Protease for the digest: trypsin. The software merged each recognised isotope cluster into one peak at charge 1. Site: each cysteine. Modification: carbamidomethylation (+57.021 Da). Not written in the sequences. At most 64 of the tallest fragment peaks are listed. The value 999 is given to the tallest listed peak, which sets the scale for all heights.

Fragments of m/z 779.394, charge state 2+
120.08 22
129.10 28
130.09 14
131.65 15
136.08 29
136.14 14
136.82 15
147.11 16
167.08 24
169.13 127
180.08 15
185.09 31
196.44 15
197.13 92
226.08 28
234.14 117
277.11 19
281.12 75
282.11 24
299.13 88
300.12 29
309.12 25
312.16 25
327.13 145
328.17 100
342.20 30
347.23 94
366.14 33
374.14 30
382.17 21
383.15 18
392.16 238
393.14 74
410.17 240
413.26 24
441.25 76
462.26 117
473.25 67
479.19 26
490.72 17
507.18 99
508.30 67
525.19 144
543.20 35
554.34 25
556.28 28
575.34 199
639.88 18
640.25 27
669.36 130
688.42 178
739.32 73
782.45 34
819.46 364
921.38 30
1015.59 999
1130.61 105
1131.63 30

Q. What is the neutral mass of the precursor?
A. 1556.773 Da, from (m/z − 1.00728) × 2.

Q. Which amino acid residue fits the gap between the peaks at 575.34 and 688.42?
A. The separation is 113.08, consistent with leucine or isoleucine (L/I) at residue mass 113.08.

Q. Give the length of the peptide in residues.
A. Residue count: 14.

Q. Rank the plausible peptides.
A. [-17.0265]-QNTTDPVMILDLSK
Est. probability: 0.99

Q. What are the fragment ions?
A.
y1-H2O: 129.10
y1-NH3: 130.09
y1: 147.11
PV-CO internal: 169.13
PV internal: 197.13
b2: 226.08
y2: 234.14
a3: 299.13
b3-H2O: 309.12
b3: 327.13
PVM internal: 328.17
ILD internal: 342.20
y3: 347.23
b4-H2O: 410.17
PVMI internal: 441.25
y4: 462.26
y9^2: 508.30
b5-H2O: 525.19
b5: 543.20
y5: 575.34
b6: 640.25
PVMILD internal: 669.36
y6: 688.42
b7: 739.32
y7: 819.46
y9: 1015.59
y10: 1130.61

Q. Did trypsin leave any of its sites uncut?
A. None present.

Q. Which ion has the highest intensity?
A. m/z 1015.59 is due to y9, that is, the last 9 residues (PVMILDLSK), charge 1+.